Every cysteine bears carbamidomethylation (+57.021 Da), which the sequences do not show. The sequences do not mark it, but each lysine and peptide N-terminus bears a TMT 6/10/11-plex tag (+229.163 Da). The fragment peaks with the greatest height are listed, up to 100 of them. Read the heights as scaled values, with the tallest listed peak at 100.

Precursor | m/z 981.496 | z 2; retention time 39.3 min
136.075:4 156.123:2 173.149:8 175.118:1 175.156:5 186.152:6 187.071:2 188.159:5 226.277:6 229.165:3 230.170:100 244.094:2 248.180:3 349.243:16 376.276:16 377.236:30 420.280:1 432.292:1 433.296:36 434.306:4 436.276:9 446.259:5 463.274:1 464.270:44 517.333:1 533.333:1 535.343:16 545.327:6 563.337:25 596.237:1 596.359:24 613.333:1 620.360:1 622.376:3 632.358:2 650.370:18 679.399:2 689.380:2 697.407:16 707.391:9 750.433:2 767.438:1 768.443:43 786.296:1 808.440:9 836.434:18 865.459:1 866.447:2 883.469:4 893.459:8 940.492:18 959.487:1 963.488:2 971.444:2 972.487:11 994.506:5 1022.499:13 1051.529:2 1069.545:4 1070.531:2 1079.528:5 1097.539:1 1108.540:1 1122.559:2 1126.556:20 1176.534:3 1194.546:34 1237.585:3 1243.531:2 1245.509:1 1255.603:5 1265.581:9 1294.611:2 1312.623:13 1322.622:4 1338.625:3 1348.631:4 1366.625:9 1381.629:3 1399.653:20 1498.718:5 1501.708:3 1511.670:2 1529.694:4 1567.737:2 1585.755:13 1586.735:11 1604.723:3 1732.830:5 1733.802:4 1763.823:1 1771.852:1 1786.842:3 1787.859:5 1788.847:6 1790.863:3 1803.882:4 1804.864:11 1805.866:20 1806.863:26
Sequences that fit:
1) FSVSGEGEGDATYGK - confident, 99%
Molecular formula: C80[13C]8H134N18[15N]2O30
Calculated mass: 1960.9784 Da
Bonds covered: 14 of 14
Protein match: Green fluorescent protein (GFP, P42212)
Observed mass: 1960.977 Da
Order taken from the database: none
What each peak is: 230.170 = cleaved tag, 464.270 = b2, 768.443 = y5, 433.296 = y2, 1194.546 = b10, 377.236 = b1, 563.337 = b3, 596.359 = y3, 1126.556 = y9, 1399.653 = y12, 836.434 = b6, 940.492 = y7, 650.370 = b4, 349.243 = a1, 535.343 = a3, 697.407 = y4, 376.276 = y1, 1585.755 = y14, 1312.623 = y11, 1022.499 = b8, 972.487 = prec-H2O 2+, 808.440 = a6, 436.276 = a2, 707.391 = b5, 1265.581 = b11, 1366.625 = b12, 893.459 = b7, 545.327 = b3-H2O, 994.506 = a8, 446.259 = b2-H2O, 1255.603 = y10, 1079.528 = b9, 1498.718 = y13, 883.469 = y6, 1069.545 = y8, 1348.631 = b12-H2O, 1529.694 = b13, 136.075 = immonium Y, 1381.629 = y12-H2O, 1501.708 = a13, 1237.585 = y10-H2O, 622.376 = a4, 1176.534 = b10-H2O, 1511.670 = b13-H2O, 750.433 = y5-H2O, 1051.529 = y8-H2O, 689.380 = b5-H2O, 187.071 = GE internal, 632.358 = b4-H2O, 1294.611 = y11-H2O, 679.399 = y4-H2O, 1567.737 = y14-H2O, 866.447 = y6-NH3, 244.094 = GEG internal, 1108.540 = y9-H2O, 865.459 = y6-H2O

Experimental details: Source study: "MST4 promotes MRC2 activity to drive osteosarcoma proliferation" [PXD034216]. The sample originates from Homo sapiens. Experimental condition: strain: SaOS-2; material: osteosarcoma cells; tmt mix: MST4 overexpression and empty vector control, three replicates each. enzyme=trypsin. Setup: Orbitrap Fusion, HCD.